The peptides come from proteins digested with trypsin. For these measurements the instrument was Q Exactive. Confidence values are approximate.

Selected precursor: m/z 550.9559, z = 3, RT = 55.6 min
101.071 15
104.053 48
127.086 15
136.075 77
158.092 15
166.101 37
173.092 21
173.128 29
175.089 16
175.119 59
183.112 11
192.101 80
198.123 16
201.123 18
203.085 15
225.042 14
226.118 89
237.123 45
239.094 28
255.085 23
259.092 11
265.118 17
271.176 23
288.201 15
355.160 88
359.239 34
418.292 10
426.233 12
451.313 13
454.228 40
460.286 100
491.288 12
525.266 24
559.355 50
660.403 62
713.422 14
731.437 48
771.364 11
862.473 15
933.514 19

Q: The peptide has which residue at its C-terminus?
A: Arginine (R)

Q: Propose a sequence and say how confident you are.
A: YTPQEVAMATVTALR
Estimated confidence: 0.99
Not ruled out: none

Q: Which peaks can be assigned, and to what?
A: {"101.071": "imm(Q)", "104.053": "imm(M)", "136.075": "imm(Y)", "158.092": "y1-NH3", "173.092": "internal-AT", "173.128": "internal-TV-CO", "175.089": "internal-AM-CO", "175.119": "y1", "183.112": "internal-TV-H2O", "198.123": "internal-PQ-CO", "201.123": "internal-TV", "203.085": "internal-AM", "226.118": "internal-PQ", "237.123": "a2", "265.118": "b2", "271.176": "y2-NH3", "288.201": "y2", "355.160": "internal-PQE", "359.239": "y3", "454.228": "internal-PQEV", "460.286": "y4", "525.266": "internal-PQEVA", "559.355": "y5", "660.403": "y6", "713.422": "y7-H2O", "731.437": "y7", "771.364": "b7-H2O", "862.473": "y8", "933.514": "y9"}

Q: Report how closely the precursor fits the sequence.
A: We calculate m/z 550.9555, so the error is +0.7 ppm.

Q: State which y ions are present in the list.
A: y1, y2, y3, y4, y5, y6, y7, y8 and y9.